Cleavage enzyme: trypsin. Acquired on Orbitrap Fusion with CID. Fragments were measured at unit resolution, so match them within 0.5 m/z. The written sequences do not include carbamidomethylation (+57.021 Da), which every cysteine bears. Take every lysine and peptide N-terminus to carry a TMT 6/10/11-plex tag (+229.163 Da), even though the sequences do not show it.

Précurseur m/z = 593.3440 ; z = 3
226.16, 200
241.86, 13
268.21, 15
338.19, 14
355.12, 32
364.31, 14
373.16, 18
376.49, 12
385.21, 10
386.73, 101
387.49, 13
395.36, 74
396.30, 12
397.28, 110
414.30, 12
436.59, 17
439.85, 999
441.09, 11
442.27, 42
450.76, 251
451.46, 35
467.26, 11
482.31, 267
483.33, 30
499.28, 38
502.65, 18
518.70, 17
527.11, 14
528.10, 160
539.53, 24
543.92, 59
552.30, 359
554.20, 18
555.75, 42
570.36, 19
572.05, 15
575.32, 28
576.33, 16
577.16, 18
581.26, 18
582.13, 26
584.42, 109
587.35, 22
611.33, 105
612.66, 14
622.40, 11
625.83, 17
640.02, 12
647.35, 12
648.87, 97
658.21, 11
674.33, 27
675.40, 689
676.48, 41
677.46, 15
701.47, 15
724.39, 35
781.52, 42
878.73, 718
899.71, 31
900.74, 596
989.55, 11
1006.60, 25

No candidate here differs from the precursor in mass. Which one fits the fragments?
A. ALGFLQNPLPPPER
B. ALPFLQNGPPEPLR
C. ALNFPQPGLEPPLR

The answer is C.

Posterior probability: 0.99
Annotated peaks: 482.31 y4, 611.33 y5, 724.39 y6, 781.52 y7, 878.73 y8, 439.85 y8++, 1006.60 y9, 552.30 y10++, 675.40 b4, 386.73 b5++, 900.74 b6, 450.76 b6++, 499.28 b7++, 584.42 b9++, 648.87 b10++, 397.28 b2-NH3, 575.32 b9-H2O++, 528.10 b8++ or b3, 587.35 precursor-H2O+++, 483.33 y4 13C, 676.48 b4 13C